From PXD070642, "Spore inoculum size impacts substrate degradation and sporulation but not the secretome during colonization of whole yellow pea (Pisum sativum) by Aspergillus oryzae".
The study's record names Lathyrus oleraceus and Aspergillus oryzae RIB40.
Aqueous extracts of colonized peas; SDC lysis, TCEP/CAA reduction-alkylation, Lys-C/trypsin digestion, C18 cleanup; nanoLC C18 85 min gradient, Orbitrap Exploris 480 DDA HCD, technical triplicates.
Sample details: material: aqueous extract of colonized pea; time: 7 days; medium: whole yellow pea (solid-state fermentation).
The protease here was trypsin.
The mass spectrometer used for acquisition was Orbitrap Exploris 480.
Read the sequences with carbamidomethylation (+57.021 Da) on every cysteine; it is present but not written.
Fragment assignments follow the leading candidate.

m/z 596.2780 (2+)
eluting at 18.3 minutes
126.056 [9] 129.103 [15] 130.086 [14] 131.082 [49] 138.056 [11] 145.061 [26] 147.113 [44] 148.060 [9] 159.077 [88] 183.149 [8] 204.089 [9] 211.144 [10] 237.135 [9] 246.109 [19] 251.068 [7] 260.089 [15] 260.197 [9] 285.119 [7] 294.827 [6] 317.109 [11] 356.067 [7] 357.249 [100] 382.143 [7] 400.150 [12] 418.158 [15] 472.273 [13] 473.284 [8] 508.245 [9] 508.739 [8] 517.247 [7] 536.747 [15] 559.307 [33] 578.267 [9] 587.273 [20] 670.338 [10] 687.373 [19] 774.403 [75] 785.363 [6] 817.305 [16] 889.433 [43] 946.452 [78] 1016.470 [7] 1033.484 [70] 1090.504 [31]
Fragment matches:
147.113  y1 +K
260.197  y2 +I
357.249  y3 +P
559.307  y5 +SD
687.373  y6 +Q
774.403  y7 +S
889.433  y8 +D
946.452  y9 +G
1033.484  y10 +S
517.247  y10++
1090.504  y11 +G
159.077  b2 +TG
246.109  b3 +S
418.158  b5 +GD
129.103  y1-H2O
130.086  y1-NH3
670.338  y6-NH3
508.245  y10-H2O++
536.747  y11-H2O++
285.119  b4-H2O
400.150  b5-H2O
817.305  b9-H2O
131.082  a2
587.273  p-H2O++
145.061  internal GS
183.149  internal PI-CO
211.144  internal PI
260.089  internal SGD
317.109  internal GSGD
Suggested sequence: TGSGDSQSDPIK (99%)
Modified residues: none
Chemical formula: C47H78N14O22
Mass error: -0.1 ppm
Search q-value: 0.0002
Taxon: Aspergillus oryzae
Order not shown by the fragments: S8-D9